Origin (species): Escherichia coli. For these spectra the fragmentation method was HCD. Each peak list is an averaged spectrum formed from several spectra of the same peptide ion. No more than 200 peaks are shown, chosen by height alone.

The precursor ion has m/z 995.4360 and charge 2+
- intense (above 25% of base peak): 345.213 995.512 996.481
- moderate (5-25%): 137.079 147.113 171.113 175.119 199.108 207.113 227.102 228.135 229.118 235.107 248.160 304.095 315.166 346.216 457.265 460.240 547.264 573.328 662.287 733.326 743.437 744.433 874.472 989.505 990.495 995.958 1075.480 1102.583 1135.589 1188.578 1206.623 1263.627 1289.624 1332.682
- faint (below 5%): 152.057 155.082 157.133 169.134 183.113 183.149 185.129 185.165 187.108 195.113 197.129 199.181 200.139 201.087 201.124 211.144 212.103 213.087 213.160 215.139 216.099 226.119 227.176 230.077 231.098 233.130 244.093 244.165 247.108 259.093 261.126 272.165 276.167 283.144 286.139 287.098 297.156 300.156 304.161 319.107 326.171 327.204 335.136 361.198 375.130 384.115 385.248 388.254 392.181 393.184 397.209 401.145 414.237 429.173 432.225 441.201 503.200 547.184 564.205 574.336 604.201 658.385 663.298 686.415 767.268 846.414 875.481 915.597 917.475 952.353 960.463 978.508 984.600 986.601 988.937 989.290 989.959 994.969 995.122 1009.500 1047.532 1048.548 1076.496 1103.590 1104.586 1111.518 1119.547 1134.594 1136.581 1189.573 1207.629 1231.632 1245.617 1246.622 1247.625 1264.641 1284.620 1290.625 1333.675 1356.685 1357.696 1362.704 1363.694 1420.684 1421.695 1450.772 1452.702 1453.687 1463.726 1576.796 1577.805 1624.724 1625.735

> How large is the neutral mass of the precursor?
Result 1988.857 Da; calc: (m/z − 1.00728) × 2.

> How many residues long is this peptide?
Peptide length = 17 residues.

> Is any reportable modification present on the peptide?
Yes, it is modified: deamidation on N13.

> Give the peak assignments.
y1 (175.12) | y2 (361.20) | y4 (547.26) | y5 (662.29) | y6 (733.33) | y7 (846.41) | y8 (960.46) | y9 (1075.48) | y10 (1188.58) | y11 (1289.62) | y12 (1452.70) | y14 (1624.72) | b2 (235.11) | a2 (207.11) | y5 isotope (663.30) | y9 isotope (1076.50) | y10 isotope (1189.57) | y11 isotope (1290.63) | y12 isotope (1453.69) | y14 isotope (1625.74)

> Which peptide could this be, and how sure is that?
YAMGDYTLDNLAN(deam)GEWR
Probability correct: 0.99

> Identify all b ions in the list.
b2.

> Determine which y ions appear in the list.
y1, y2, y4, y5, y6, y7, y8, y9, y10, y11, y12 and y14.

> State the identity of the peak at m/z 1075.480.
At m/z 1075.480: y9, corresponding to the last 9 residues (DNLANGEWR), charge 1+.